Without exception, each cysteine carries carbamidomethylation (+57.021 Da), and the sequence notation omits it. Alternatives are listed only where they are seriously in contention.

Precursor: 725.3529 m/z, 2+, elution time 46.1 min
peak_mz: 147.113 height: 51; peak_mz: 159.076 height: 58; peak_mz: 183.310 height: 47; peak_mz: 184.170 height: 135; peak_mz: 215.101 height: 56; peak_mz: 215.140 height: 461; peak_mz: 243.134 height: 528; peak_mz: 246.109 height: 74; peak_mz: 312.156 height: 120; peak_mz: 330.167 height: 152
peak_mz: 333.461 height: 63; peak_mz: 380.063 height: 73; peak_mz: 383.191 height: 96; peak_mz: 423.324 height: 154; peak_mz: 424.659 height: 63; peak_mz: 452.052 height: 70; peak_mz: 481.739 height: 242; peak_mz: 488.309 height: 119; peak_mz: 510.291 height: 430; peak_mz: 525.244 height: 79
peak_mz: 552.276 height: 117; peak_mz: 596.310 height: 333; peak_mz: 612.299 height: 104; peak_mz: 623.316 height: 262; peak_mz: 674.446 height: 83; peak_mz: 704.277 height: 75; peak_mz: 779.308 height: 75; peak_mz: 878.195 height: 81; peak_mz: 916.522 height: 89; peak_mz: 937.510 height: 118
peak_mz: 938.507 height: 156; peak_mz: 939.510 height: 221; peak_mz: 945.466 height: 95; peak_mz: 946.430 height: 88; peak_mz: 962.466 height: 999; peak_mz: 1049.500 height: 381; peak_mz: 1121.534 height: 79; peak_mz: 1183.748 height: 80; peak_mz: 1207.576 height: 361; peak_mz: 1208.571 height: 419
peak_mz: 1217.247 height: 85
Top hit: IESASPNQANQYK
Estimated probability: 99%
Monoisotopic mass: 1448.6896 Da | Share of listed intensity explained: 60% | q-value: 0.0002 | Protein match: Uncharacterized protein (Bd3025, Q6MIX0) | Observed mass: 1448.691 Da | Residues whose order the peaks leave open: I1-E2, P6-Q8, N10-Y12
Annotated peaks: 147.113 = y1 +K | 552.276 = y4 +NQY | 623.316 = y5 +A | 962.466 = y8 +PNQ | 481.739 = y8(2+) | 1049.500 = y9 +S | 525.244 = y9(2+) | 1207.576 = y11 +SA | 243.134 = b2 +IE | 330.167 = b3 +S | 312.156 = b3-18 | 383.191 = b4-18 | 215.140 = a2 | 159.076 = int SA | 246.109 = int SAS | 1208.571 = y11 isotope

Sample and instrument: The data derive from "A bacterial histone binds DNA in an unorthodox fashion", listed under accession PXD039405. The sample: organism: Bdellovibrio bacteriovorus; material: cells; extract: whole cell extract; method: Q Exactive, HCD, 120 min gradient. Enzyme used for proteolysis: trypsin. The data were collected using HCD fragmentation.